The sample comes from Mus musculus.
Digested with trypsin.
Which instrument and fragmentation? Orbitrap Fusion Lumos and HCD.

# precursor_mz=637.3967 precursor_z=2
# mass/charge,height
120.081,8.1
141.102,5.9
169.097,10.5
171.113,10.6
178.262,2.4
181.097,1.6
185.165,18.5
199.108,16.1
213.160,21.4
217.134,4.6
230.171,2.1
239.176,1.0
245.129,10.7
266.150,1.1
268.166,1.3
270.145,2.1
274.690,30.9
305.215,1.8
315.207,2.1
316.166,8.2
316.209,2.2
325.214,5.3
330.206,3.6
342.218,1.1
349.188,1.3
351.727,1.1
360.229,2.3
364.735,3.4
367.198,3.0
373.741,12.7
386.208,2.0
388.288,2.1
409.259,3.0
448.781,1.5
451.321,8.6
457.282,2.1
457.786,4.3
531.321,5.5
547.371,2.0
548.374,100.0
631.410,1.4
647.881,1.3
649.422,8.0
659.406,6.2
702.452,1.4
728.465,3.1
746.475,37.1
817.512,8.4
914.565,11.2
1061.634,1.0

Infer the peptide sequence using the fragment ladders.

A precursor at m/z 637.3967 with charge 2+ means a neutral mass of 1272.779 Da.

y-ion ladder, read starting at the C-terminus, from H2O plus a proton (19.018):
y1 451.321: +432.303 = K(+304.21)
y2 548.374: +97.053 = P
y3 649.422: +101.048 = T
y4 746.475: +97.053 = P
y5 817.512: +71.037 = A
y6 914.565: +97.053 = P
y7 1061.634: +147.069 = F
The gap from the last y ion to the whole peptide (MH+) is 212.15, which corresponds to a gap that could be L/I + V

Starting from a proton (1.007), the b series reads from the N-terminus:
b2 213.160: +212.153 = a gap that could be L/I + V
b3 360.229: +147.069 = F
b4 457.282: +97.053 = P

Result: {212.153}FPAPTPK[+304.2071], incomplete where a mass is shown.

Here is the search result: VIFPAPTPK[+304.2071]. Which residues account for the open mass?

212.153 = VI (calculated 212.152)
Peptide mass: 1272.777 Da (calculated).

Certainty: 99%
Ion assignments: y1 451.321, y2 548.374, y3 649.422, y4 746.475, y4^2 373.741, y5 817.512, y5^2 409.259, y6 914.565, y6^2 457.786, y7 1061.634, y7^2 531.321, b2 213.160, b3 360.229, b4 457.282, y3-18 631.410, y4-18 728.465, y4-18^2 364.735, y6-18^2 448.781, b3-18 342.218, a2 185.165, int PA-28 141.102, int PA 169.097, int PT-28 171.113, int PT-18 181.097, int PT 199.108, int FP-28 217.134, int FP 245.129, int PAP 266.150, int APT 270.145, int FPA 316.166, int PAPT 367.198, Imm-F 120.081, whole tag 305.215